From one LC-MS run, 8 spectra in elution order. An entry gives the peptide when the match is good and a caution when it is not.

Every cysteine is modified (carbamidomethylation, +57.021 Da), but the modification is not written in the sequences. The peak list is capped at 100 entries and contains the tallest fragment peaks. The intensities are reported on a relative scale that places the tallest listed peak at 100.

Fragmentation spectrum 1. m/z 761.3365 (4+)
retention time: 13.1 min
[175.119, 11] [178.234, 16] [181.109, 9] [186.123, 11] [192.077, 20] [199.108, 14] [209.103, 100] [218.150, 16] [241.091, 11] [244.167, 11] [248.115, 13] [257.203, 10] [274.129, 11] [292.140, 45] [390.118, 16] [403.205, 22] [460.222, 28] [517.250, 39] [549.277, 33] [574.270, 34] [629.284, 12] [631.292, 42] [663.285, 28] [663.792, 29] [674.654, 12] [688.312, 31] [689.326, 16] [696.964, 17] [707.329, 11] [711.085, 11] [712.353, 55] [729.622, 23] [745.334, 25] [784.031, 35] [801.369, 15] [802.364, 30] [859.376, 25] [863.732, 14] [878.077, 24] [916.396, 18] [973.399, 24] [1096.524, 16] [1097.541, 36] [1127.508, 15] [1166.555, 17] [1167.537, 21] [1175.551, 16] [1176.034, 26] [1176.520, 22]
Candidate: AHT(ph)PTPGIYMGRPTHSGGGGGGGGGGGGGGGGGGGR (prob. 0.85)
Formula: C119H185N46O45PS
Bond coverage: 12 of 35
Organism: Mus musculus
Order taken from the database: A1-H2, P4-G22
Annotated peaks:
  175.119 y1
  181.109 a2
  199.108 PT internal
  209.103 b2
  292.140 b3-H3PO4
  390.118 b3
  403.205 y5
  460.222 y6
  517.250 y7
  574.270 y8
  631.292 y9
  688.312 y10
  745.334 y11
  859.376 y13
  916.396 y14

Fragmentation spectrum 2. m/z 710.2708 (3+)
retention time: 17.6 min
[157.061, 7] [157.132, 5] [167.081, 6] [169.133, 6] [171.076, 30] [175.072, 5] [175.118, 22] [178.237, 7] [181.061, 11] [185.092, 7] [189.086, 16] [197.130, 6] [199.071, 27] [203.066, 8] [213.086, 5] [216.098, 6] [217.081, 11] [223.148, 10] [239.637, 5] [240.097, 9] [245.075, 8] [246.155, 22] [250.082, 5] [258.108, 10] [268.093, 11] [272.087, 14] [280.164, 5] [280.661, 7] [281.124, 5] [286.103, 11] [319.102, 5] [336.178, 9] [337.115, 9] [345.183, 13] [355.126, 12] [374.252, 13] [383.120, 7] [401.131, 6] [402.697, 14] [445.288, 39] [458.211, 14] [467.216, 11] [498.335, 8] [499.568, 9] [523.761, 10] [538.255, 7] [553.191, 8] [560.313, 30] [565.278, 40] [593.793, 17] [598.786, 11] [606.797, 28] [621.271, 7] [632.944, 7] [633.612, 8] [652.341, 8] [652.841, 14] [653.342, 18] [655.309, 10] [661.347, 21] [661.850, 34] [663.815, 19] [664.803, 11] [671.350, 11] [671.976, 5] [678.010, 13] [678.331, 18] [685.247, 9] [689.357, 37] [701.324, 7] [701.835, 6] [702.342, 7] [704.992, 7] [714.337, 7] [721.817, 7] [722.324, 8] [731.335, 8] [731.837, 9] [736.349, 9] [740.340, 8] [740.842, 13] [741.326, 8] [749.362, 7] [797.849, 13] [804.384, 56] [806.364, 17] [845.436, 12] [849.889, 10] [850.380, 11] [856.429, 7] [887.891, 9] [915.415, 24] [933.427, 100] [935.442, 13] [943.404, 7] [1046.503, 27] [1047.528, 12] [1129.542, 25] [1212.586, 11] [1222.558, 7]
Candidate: ESSDS(ph)TNTT(ph)IEDEDAKAR (prob. 0.30); alternatively ESS(ph)DSTNTT(ph)IEDEDAKAR (prob. 0.25); alternatively ESSDST(ph)NTT(ph)IEDEDAKAR (prob. 0.15); alternatively ES(ph)SDSTNTT(ph)IEDEDAKAR (prob. 0.05)
Organism: Mus musculus
Annotated peaks for the leading candidate:
  157.061 SS-H2O internal
  175.072 SS internal
  175.118 y1
  189.086 a2
  199.071 b2-H2O
  203.066 SD internal
  216.098 TN internal
  217.081 b2
  223.148 y4++
  245.075 ED internal
  246.155 y2
  280.661 y5++
  286.103 b3-H2O
  336.178 y6-H2O++
  345.183 y6++
  374.252 y3
  401.131 b4-H2O
  402.697 y7++
  445.288 y4
  458.211 y8-H2O++
  467.216 y8++
  523.761 y9++
  560.313 y5
  565.278 y10-H3PO4++
  671.350 y6-H2O
  689.357 y6
  721.817 y12++
  722.324 y12++ isotope
  804.384 y7
  915.415 y8-H2O
  933.427 y8
  1046.503 y9
  1129.542 y10-H3PO4

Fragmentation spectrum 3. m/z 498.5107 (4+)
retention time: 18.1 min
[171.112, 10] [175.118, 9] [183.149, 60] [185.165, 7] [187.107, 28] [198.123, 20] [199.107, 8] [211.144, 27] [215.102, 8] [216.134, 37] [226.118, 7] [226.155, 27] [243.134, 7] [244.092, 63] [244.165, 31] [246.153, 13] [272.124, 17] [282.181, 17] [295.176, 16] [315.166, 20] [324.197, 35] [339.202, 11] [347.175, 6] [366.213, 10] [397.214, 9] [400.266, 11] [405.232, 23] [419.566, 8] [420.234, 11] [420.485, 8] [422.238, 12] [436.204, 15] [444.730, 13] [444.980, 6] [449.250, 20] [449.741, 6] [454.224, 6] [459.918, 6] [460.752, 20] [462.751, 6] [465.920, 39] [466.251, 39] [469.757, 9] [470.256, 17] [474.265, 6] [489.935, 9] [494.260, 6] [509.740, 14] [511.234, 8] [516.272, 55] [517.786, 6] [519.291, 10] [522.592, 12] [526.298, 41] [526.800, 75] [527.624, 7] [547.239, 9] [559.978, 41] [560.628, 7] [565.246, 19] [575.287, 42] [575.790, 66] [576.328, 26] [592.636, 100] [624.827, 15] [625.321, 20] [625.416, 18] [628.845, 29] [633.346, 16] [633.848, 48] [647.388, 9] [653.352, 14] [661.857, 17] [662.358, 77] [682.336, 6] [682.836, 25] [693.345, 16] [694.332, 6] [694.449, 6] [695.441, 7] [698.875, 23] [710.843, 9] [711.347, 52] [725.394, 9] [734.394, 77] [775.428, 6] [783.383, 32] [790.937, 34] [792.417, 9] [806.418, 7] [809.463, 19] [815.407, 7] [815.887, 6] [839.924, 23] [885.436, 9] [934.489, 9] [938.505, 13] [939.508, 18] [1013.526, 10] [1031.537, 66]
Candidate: SKPLAAS(ph)PKPGALKESSDK (prob. 0.99)
Formula: C83H144N23O31P
Bond coverage: 10 of 18
Organism: Mus musculus
Order taken from the database: S1-K2, A5-S7, P8-K9, G11-A12, S16-K19
Annotated peaks:
  198.123 b2-H2O
  199.107 b2-NH3
  216.134 b2
  226.118 PGA internal
  282.181 PLA internal
  295.176 b3-H2O
  339.202 PGAL internal
  347.175 y6++
  419.566 y12+++
  436.204 y4
  444.730 y17++++
  444.980 y17++++ isotope
  516.272 y10++
  522.592 y15+++
  547.239 y5-H2O
  565.246 y5
  592.636 y17+++
  628.845 y12++
  693.345 y6
  698.875 y14-H3PO4++
  734.394 y15-H3PO4++
  783.383 y15++
  790.937 y16-H3PO4++
  806.418 y7
  839.924 y16++
  934.489 y9
  1013.526 y10-H2O
  1031.537 y10

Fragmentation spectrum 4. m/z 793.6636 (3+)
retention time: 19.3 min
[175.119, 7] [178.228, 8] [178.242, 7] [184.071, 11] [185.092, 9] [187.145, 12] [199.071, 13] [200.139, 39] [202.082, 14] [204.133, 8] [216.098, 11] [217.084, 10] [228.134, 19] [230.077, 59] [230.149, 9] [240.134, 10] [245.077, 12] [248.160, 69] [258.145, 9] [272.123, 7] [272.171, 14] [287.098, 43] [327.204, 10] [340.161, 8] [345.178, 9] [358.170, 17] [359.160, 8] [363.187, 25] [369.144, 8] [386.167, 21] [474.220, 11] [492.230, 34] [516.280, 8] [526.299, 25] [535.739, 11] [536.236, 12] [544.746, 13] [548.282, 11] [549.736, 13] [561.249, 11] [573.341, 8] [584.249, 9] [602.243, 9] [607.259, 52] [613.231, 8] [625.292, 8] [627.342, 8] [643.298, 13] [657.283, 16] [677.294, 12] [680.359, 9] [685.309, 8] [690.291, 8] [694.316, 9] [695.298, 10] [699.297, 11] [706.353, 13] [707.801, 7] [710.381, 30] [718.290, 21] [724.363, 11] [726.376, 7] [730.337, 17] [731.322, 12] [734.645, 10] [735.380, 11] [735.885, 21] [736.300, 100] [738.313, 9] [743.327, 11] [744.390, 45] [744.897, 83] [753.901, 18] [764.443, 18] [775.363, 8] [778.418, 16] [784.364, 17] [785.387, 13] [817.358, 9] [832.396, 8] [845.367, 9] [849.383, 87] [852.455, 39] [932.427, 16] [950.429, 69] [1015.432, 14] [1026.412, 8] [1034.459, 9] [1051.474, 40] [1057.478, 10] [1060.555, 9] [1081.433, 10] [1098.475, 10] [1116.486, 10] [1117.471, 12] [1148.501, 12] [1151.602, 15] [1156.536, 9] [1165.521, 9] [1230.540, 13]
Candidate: NDGVKESS(ph)ESTNTTIEDEDTK (prob. 0.50); alternatively NDGVKESSES(ph)TNTTIEDEDTK (prob. 0.45)
Organism: Mus musculus
Annotated peaks for the leading candidate:
  199.071 ES-H2O internal
  202.082 a2
  216.098 TN internal
  217.084 ES internal
  230.077 b2
  230.149 y2-H2O
  240.134 KE-H2O internal
  245.077 ED internal
  248.160 y2
  258.145 KE internal
  272.123 DGV internal
  287.098 b3
  345.178 y3-H2O
  358.170 a4
  363.187 y3
  369.144 b4-NH3
  386.167 b4
  474.220 y4-H2O
  492.230 y4
  607.259 y5
  625.292 b6-H2O
  643.298 b6
  718.290 y6-H2O
  730.337 b7
  736.300 y6
  849.383 y7
  932.427 y8-H2O
  950.429 y8
  1015.432 b10-H3PO4
  1034.459 y9-NH3
  1051.474 y9
  1116.486 b11-H3PO4
  1148.501 y10-NH3
  1165.521 y10

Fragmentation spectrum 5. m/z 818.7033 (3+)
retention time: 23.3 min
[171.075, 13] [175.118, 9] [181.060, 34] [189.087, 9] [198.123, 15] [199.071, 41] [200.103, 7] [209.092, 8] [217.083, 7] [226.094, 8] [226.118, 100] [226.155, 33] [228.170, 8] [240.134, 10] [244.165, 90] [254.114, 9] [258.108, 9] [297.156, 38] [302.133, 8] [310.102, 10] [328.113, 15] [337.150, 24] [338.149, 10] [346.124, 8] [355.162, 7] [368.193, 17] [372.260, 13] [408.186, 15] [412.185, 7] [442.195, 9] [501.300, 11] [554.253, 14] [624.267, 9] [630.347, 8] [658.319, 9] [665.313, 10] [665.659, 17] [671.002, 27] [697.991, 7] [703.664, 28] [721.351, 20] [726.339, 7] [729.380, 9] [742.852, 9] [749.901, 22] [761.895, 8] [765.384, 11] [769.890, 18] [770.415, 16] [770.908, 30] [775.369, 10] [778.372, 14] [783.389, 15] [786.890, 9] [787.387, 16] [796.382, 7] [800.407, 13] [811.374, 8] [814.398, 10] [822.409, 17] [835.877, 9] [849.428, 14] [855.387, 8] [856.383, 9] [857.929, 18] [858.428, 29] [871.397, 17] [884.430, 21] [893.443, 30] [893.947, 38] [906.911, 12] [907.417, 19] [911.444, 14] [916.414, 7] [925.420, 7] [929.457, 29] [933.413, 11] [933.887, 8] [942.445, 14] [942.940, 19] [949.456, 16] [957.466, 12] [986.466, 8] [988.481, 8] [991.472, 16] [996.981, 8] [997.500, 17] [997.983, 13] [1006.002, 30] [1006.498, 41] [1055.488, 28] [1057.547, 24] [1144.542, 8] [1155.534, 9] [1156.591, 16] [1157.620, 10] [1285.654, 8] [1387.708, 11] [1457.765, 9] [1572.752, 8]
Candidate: ESEPQAAADATEVKES(ph)TEEKPK (prob. 0.55); alternatively ESEPQAAADATEVKEST(ph)EEKPK (prob. 0.40)
Organism: Mus musculus
Annotated peaks for the leading candidate:
  189.087 a2
  199.071 b2-H2O
  217.083 b2
  226.155 y2-H2O
  244.165 y2
  258.108 AAD internal
  297.156 PQA internal
  302.133 ATE internal
  328.113 b3-H2O
  337.150 EPQ-H2O internal
  346.124 b3
  355.162 EPQ internal
  368.193 PQAA internal
  372.260 y3
  442.195 SEPQ internal
  501.300 y4
  554.253 PQAAAD internal
  624.267 b6-H2O
  630.347 y5
  703.664 y19+++
  729.380 y13-H3PO4++
  742.852 y12++
  778.372 y13++
  786.890 y14-H3PO4++
  787.387 y14-H3PO4++ isotope
  800.407 y7-H3PO4
  822.409 y15-H3PO4++
  835.877 y14++
  857.929 y16-H3PO4++
  858.428 y16-H3PO4++ isotope
  871.397 y15++
  893.443 y17-H3PO4++
  893.947 y17-H3PO4++ isotope
  906.911 y16++
  907.417 y16++ isotope
  929.457 y8-H3PO4
  933.413 y17-H2O++
  942.445 y17++
  942.940 y17++ isotope
  957.466 y18-H3PO4++
  1006.002 y19-H3PO4++
  1006.498 y19-H3PO4++ isotope
  1057.547 y9-H3PO4
  1155.534 y9
  1285.654 y11-H3PO4
  1457.765 y13-H3PO4
  1572.752 y14-H3PO4

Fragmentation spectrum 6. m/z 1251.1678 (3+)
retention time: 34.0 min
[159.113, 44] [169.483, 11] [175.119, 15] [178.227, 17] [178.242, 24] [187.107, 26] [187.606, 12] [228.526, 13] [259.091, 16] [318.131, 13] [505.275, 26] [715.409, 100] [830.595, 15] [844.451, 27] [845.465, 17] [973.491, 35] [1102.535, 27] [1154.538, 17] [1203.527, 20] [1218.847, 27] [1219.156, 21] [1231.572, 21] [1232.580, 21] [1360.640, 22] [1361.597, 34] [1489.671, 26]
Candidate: SVS(ph)ETSEDKKDEESDEEEEEEEEEEPLGATTR (prob. 0.25); alternatively SVSETS(ph)EDKKDEESDEEEEEEEEEEPLGATTR (prob. 0.25); alternatively SVSETSEDKKDEES(ph)DEEEEEEEEEEPLGATTR (prob. 0.20); alternatively SVSET(ph)SEDKKDEESDEEEEEEEEEEPLGATTR (prob. 0.15)
Organism: Mus musculus
Annotated peaks for the leading candidate:
  159.113 a2
  175.119 y1
  187.107 b2
  259.091 EE internal
  318.131 ETS internal
  505.275 y5
  715.409 y7
  844.451 y8
  973.491 y9
  1102.535 y10
  1231.572 y11
  1232.580 y11 isotope
  1360.640 y12
  1489.671 y13

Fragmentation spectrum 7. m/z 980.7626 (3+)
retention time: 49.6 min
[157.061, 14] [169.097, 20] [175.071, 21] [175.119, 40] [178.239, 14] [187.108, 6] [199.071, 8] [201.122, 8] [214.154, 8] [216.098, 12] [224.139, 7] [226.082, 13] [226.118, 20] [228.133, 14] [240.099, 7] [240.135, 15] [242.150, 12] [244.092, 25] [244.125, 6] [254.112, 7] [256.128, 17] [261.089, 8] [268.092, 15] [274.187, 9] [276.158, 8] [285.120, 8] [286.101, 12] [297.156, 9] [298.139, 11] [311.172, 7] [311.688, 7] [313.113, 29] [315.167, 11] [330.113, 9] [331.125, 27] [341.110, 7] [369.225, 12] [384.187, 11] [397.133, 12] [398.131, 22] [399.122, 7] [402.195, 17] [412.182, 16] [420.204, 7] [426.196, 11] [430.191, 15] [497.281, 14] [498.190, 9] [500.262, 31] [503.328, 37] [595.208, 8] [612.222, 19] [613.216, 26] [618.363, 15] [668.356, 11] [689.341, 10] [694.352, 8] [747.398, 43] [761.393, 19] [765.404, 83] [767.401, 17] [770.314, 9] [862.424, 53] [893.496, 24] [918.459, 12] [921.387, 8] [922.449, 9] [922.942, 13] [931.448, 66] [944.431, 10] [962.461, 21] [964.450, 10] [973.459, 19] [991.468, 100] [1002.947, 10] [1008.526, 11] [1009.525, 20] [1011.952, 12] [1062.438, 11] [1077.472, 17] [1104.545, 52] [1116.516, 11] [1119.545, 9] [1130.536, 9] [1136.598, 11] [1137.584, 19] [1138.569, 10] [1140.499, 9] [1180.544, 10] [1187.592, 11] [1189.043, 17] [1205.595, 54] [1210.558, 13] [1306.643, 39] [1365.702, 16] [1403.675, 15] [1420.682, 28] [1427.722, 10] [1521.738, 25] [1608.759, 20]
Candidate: SSSSVQLMES(ph)SESTNTTIEDEDTKVR (prob. 0.60); alternatively SSSSVQLMESS(ph)ESTNTTIEDEDTKVR (prob. 0.35)
Organism: Mus musculus
Annotated peaks for the leading candidate:
  157.061 b2-H2O
  175.071 b2
  175.119 y1
  244.092 b3-H2O
  274.187 y2
  297.156 SVQ-H2O internal
  315.167 SVQ internal
  331.125 b4-H2O
  402.195 SSVQ internal
  430.191 b5-H2O
  503.328 y4
  618.363 y5
  689.341 b7
  747.398 y6
  862.424 y7
  973.459 y8-H2O
  991.468 y8
  1011.952 y18-H3PO4++
  1077.472 y19-H3PO4++
  1104.545 y9
  1187.592 y10-H2O
  1205.595 y10
  1306.643 y11
  1403.675 y12-NH3
  1420.682 y12
  1521.738 y13
  1608.759 y14

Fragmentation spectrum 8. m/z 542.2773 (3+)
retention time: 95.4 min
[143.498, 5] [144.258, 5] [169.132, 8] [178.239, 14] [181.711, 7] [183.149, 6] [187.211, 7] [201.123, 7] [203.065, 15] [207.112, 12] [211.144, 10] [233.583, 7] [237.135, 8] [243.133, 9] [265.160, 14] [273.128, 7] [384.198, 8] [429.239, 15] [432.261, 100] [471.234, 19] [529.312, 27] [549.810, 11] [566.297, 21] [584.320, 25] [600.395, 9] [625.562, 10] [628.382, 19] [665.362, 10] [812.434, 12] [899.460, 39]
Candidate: KGVFPVSFVHILS(ph)D (prob. 0.99)
Formula: C74H114N17O22P
Bond coverage: 4 of 13
Organism: Mus musculus
Order taken from the database: K1-F4, S7-H10, I11-D14
Annotated peaks:
  203.065 y2-H3PO4
  237.135 VH internal
  265.160 b5++
  429.239 y4-H3PO4
  432.261 b4
  471.234 SFVH internal
  529.312 b5
  549.810 b10++
  566.297 y5-H3PO4
  628.382 b6
  665.362 y6-H3PO4
  812.434 y7-H3PO4
  899.460 y8-H3PO4

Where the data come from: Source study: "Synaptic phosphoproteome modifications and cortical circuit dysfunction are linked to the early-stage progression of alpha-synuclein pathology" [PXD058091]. Sample organism: Mus musculus. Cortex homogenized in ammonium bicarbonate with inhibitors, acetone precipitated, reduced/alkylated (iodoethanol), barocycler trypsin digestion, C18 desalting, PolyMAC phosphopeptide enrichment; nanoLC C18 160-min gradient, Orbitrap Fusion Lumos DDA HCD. Recorded for this sample: strain: C57; material: sensorimotor cortex homogenate; treatment: alpha-synuclein preformed fibrils; time: 3 months post-injection; extract: phosphopeptide enrichment (PolyMAC). The sample was digested using trypsin. Acquired on Orbitrap Fusion Lumos with HCD.